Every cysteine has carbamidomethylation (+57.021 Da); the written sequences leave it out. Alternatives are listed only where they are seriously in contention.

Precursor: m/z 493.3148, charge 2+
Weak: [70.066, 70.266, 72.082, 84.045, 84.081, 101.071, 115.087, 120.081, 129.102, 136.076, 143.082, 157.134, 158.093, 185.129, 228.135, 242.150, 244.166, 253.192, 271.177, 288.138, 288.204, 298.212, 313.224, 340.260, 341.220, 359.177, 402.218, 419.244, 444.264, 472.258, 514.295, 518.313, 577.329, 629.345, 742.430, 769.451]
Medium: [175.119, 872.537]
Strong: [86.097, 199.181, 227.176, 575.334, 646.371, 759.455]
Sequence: LLLAGVMLR
Match probability: 99%
Other contenders: none close
Mods: none | Formula: C45H84N12O10S | Calculated monoisotopic mass: 984.6154 Da | Error: -0.4 ppm | Bonds covered: 8 of 8 | Organism: Enterobacter cloacae | Observed mass: 984.615 Da
Interpreted peaks: 759.455: y7 | 86.097: imm. L/I | 199.181: a2 | 646.371: y6 | 227.176: b2 | 575.334: y5 | 872.537: y8 | 175.119: y1 | 157.134: LA-CO internal | 185.129: LA internal | 340.260: b3 | 419.244: y3 | 518.313: y4 | 402.218: y3-NH3 | 72.082: imm. V | 271.177: y2-NH3 | 242.150: LAG internal | 288.138: GVM internal | 298.212: LLA internal | 228.135: AGV internal | 742.430: y7-NH3 | 341.220: LAGV internal | 288.204: y2 | 158.093: y1-NH3 | 359.177: AGVM internal | 629.345: y6-NH3

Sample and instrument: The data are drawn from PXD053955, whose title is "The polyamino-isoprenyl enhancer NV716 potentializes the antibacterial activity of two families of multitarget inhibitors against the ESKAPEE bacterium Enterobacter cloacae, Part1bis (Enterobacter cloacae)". Sample from Enterobacter cloacae. Experimental condition: strain: ATCC 23355; material: cell lysate; extract: streptavidin enrichment of click-labelled proteins. Proteins were subjected to digestion with trypsin. Recorded on Q Exactive Plus. Fragment m/z values are singly charged equivalents where a charge could be assigned, and as recorded otherwise.